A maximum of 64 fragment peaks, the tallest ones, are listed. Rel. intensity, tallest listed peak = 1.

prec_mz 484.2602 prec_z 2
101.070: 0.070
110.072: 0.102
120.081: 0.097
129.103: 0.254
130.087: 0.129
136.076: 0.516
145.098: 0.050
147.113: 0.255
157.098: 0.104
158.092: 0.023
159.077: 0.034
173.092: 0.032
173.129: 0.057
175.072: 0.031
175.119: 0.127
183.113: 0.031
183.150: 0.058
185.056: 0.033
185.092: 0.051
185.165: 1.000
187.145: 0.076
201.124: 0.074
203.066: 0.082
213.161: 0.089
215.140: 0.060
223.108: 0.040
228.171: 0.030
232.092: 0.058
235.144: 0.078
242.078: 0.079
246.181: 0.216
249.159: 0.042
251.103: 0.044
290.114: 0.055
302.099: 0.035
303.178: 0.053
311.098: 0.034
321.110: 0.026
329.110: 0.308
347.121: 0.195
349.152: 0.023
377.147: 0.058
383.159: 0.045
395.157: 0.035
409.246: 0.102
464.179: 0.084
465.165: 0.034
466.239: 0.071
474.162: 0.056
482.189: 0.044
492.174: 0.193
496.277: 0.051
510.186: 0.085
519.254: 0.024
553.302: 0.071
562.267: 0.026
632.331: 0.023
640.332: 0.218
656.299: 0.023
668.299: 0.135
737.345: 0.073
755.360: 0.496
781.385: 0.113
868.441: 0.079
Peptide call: VIDSGSYVK (99%)
PTMs: none; Molecular formula: C43H70N10O15; Explained intensity: 59%; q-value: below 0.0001; Protein: Ig-like domain-containing protein (HMPREF9195_00510, A0AA87TFS6); Observed mass: 966.506 Da
Peak labels:
  129.103 y1-H2O
  130.087 y1-NH3
  136.076 immonium Y
  147.113 y1
  175.072 int DS-CO
  185.056 int DS-H2O
  185.165 a2
  203.066 int DS
  213.161 b2
  223.108 int SY-CO
  228.171 y2-H2O
  232.092 int SGS
  246.181 y2
  251.103 int SY
  347.121 int DSGS
  395.157 int SGSY
  409.246 y3
  496.277 y4
  553.302 y5
  640.332 y6
  737.345 y7-H2O
  755.360 y7
  868.441 y8

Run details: Cell pellets lysed in SDS/DTT with heating and sonication, FASP digestion with trypsin, desalted; nanoLC on a 50 cm C18 column with a 90 min gradient; Q Exactive data-dependent top-10 HCD. Conditions of this sample: material: cell pellet. The proteins underwent trypsin digestion. MS used: Q Exactive.